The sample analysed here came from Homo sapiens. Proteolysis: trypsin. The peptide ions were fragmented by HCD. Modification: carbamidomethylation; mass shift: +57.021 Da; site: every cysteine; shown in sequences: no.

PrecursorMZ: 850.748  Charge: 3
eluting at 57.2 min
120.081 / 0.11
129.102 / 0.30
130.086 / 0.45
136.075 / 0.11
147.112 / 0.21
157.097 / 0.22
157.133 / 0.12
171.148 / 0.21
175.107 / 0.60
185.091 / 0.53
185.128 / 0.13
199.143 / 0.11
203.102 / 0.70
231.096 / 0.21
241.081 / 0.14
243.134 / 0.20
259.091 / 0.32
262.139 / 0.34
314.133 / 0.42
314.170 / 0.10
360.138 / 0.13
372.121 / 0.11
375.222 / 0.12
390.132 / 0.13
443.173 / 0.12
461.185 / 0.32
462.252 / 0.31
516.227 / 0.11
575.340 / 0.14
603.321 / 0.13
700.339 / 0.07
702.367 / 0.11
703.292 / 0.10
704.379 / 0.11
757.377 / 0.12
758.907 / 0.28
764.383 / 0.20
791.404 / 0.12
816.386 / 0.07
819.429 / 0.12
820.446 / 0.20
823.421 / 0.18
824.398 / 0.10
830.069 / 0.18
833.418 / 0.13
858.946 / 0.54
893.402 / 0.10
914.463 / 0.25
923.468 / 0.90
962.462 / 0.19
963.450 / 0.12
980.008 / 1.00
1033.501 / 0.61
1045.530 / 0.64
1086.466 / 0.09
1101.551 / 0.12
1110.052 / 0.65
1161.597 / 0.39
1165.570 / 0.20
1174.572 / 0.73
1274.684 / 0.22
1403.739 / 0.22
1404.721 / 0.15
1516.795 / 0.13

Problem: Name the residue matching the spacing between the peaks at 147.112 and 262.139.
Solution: Between the peaks lies a gap of 115.027, matching aspartate (D), for which the residue mass is 115.027.

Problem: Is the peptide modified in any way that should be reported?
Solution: No, nothing to report.

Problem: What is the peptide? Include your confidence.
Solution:
1) TTEEMLEAELELKAEEELSIDK	99%

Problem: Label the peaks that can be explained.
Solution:
129.102  y1-H2O+
130.086  y1-NH3+
147.112  y1+
175.107  a2+
185.091  b2-H2O+
203.102  b2+
231.096  internal TE
241.081  internal EE-H2O
243.134  internal LE
259.091  internal EE
262.139  y2+
314.133  b3-H2O+
314.170  internal LEA
360.138  internal TEE
372.121  internal EEM-H2O
375.222  y3+
390.132  internal EEM
443.173  b4-H2O+
461.185  b4+
462.252  y4+
575.340  y5+
702.367  y12++
704.379  y6+
758.907  y13++
816.386  y7-NH3+
823.421  y14++
833.418  y7+
858.946  y15++
914.463  y16-H2O++
923.468  y16++
962.462  y8+
980.008  y17++
1033.501  y9+
1045.530  y18++
1110.052  y19++
1161.597  y10+
1165.570  y20-H2O++
1174.572  y20++
1274.684  y11+
1516.795  y13+

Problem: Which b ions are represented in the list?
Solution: b2 and b4.

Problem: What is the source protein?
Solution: Eukaryotic translation initiation factor 4 gamma 3 (EIF4G3, O43432), residues 518 to 539.

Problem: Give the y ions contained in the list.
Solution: y1, y2, y3, y4, y5, y6, y7, y8, y9, y10, y11, y12, y13, y14, y15, y16, y17, y18, y19 and y20.